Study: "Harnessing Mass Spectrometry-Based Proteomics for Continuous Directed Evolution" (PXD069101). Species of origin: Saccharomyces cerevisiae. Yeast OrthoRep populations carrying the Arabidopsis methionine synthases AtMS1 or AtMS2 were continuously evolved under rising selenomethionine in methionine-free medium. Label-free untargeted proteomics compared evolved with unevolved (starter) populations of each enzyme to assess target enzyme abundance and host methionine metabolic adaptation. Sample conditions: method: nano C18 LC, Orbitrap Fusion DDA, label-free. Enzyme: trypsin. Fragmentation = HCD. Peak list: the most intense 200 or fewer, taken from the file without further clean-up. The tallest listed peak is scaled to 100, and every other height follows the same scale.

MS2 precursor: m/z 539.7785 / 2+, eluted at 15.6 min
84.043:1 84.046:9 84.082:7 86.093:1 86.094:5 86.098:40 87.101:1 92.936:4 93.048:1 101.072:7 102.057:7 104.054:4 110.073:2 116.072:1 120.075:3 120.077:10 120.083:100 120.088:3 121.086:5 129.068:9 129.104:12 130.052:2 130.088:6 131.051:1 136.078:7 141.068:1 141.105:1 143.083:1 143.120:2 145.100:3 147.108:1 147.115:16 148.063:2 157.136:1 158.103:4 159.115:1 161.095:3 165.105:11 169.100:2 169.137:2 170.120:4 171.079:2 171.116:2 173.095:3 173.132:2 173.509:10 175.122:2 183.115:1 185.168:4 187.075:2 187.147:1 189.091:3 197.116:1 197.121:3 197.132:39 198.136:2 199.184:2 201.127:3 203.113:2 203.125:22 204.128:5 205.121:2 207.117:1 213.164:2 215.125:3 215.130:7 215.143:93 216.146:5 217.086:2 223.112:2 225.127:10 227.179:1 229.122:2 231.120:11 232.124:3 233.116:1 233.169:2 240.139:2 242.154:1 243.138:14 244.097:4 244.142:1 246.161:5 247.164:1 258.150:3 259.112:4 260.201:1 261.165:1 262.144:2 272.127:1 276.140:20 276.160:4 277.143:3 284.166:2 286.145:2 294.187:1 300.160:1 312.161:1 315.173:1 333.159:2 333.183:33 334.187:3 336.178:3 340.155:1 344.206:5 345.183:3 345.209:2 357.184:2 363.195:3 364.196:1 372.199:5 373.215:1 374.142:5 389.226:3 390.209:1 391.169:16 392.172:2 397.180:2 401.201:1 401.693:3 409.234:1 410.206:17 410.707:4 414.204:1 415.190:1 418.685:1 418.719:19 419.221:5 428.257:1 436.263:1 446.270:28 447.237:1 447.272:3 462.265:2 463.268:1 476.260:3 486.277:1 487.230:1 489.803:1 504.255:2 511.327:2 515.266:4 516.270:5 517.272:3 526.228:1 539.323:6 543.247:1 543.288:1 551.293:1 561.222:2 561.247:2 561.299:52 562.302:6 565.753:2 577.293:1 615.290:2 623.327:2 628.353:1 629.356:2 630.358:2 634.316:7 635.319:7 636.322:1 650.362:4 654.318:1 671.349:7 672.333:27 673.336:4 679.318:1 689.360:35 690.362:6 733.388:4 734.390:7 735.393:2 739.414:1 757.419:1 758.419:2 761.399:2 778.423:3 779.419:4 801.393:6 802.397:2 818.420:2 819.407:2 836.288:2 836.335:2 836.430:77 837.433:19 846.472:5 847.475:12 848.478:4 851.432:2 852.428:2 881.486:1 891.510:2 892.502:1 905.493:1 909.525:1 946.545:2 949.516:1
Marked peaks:
* 147.115 = y1
* 276.160 = y2
* 333.183 = y3
* 446.270 = y4
* 561.299 = y5
* 689.360 = y6
* 345.183 = y6(2+)
* 836.430 = y7
* 418.719 = y7(2+)
* 949.516 = y8
* 243.138 = b2
* 390.209 = b3
* 129.104 = y1-H2O
* 130.088 = y1-NH3
* 258.150 = y2-H2O
* 315.173 = y3-H2O
* 428.257 = y4-H2O
* 215.125 = y4-NH3(2+)
* 543.288 = y5-H2O
* 671.349 = y6-H2O
* 672.333 = y6-NH3
* 336.178 = y6-H2O(2+)
* 818.420 = y7-H2O
* 819.407 = y7-NH3
* 410.206 = y7-NH3(2+)
* 225.127 = b2-H2O
* 372.199 = b3-H2O
* 615.290 = b5-H2O
* 102.057 = a1
* 215.143 = a2
* 143.120 = int. IG-CO
* 171.116 = int. IG
* 187.075 = int. GE
* 201.127 = int. DI-CO
* 229.122 = int. DI
* 233.169 = int. IF-CO
* 244.097 = int. QD
* 261.165 = int. IF
* 276.140 = int. FQ
* 286.145 = int. DIG
* 300.160 = int. IGE
* 357.184 = int. QDI
* 389.226 = int. IFQ
* 391.169 = int. FQD
* 414.204 = int. QDIG
* 415.190 = int. DIGE
* 504.255 = int. IFQD
* 84.046 = E-H2O immonium
* 84.082 = K-NH3 immonium
* 86.098 = L/I immonium
* 101.072 = Q immonium
* 120.083 = F immonium
* 87.101 = L/I immonium iso1
* 121.086 = F immonium iso1
* 216.146 = a2 iso1
* 244.142 = b2 iso1
* 277.143 = int. FQ iso1
* 334.187 = y3 iso1
* 392.172 = int. FQD iso1
* 410.707 = y7-NH3(2+) iso1
* 419.221 = y7(2+) iso1
* 447.272 = y4 iso1
* 562.302 = y5 iso1
* 673.336 = y6-NH3 iso1
* 690.362 = y6 iso1
* 837.433 = y7 iso1
Shortlist:
1. EIFQDIGEK 0.99
Mods: none; Molecular formula: C48H75N11O17; Bonds covered: 8 of 8; Source protein: GTP-binding protein YPT52 (YPT52, P36018); Protein positions: 184-192; Organism: Saccharomyces cerevisiae; Measured neutral mass: 1077.542 Da